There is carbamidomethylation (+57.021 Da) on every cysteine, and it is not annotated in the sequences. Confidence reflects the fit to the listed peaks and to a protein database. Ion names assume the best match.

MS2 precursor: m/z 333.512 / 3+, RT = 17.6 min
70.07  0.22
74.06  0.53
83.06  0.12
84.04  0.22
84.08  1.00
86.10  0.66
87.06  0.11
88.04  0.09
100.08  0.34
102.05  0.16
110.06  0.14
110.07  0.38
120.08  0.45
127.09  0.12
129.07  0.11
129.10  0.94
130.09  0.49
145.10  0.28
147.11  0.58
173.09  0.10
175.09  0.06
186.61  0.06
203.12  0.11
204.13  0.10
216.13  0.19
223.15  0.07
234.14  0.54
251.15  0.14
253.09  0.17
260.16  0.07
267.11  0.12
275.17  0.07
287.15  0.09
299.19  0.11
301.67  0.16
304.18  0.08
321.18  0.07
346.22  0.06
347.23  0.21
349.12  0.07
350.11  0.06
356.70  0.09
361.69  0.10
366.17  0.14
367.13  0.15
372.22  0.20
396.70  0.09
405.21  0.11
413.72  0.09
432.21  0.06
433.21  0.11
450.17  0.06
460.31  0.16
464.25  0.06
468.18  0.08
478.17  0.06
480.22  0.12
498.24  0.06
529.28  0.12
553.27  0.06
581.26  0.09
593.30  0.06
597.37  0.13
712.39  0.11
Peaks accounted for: y1 +K (147.11); y1++ (74.06); y2 +S (234.14); y3 +L (347.23); y4 +L (460.31); y5 +H (597.37); y5++ (299.19); y6 +D (712.39); y6++ (356.70); y7++ +N (413.72); y8++ +T (464.25); b2 +AT (173.09); y1-H2O (129.10); y1-NH3 (130.09); y2-H2O (216.13); y7-NH3++ (405.21); a2 (145.10); internal HL-CO (223.15); internal HL (251.15); internal DH (253.09); internal DHL (366.17); internal NDH (367.13); internal TNDH (468.18); internal NDHL (480.22); imm K-NH3 (84.08); imm L/I (86.10); imm N (87.06); imm D (88.04); imm H (110.07)
Proposed sequence: ATNDHLLSK
Posterior probability: 0.99
Elemental formula: C42H71N13O15
Matched intensity: 65%
Backbone bonds with an ion: 8 of 8
From protein: Hydroxysteroid dehydrogenase-like protein 1,Very-long-chain 3-oxoacyl-CoA reductase,Very-long-chain 3-oxoacyl-CoA reductase-B,Inactive hydroxysteroid dehydrogenase-like protein 1 (MEDL_39692, A0A8S3T7W0)
Protein positions: 47-55
Organism: Mytilus edulis
Neutral mass: 997.514 Da

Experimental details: The sample originates from Mytilus edulis. Sample details: material: digestive gland mitochondria; extract: phosphoprotein enrichment; treatment: normoxic control. The digesting enzyme was trypsin. Data acquired on Q Exactive.